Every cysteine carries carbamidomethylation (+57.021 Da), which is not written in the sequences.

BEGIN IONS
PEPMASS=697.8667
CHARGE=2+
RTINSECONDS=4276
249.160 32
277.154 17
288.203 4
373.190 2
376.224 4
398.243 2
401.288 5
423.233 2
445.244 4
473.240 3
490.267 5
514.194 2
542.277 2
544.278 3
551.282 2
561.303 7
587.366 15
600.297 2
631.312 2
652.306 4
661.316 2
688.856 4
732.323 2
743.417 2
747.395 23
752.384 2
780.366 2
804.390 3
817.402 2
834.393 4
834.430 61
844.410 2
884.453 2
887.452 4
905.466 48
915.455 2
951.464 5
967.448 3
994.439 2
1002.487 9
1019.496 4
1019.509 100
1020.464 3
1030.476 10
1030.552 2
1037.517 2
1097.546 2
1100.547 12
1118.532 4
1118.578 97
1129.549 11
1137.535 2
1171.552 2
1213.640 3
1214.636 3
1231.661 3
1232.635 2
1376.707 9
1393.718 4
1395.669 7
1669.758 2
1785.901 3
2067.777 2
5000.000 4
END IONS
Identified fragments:
1019.509 → y8
1118.578 → y9
834.430 → y6
905.466 → y7
249.160 → a2
747.395 → y5
277.154 → b2
587.366 → y4
1002.487 → y8-NH3
561.303 → b5
490.267 → b4
401.288 → y3
288.203 → y2
887.452 → y7-H2O
376.224 → b3
688.856 → precursor-H2O++
544.278 → b5-NH3
473.240 → b4-NH3
1231.661 → y10
1214.636 → y10-NH3
1213.640 → y10-H2O
551.282 → y9-NH3++
398.243 → internal-IVNA
631.312 → b6-NH3
817.402 → y6-NH3
994.439 → b8
Leading candidate: YIVNASCWLLR
Probability correct: 99%
Alternative assignments: n/a
Modified residues: only the fixed ones
Chemical formula: C64H99N17O16S
Monoisotopic mass: 1393.7176 Da
Mass error: +0.9 ppm
Share of listed intensity explained: 78%
Residues whose order the peaks leave open: L10-R11

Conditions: Source species: Adineta vaga. Sample conditions: material: whole animal soluble protein extract. Digest: trypsin. Instrument: timsTOF Pro.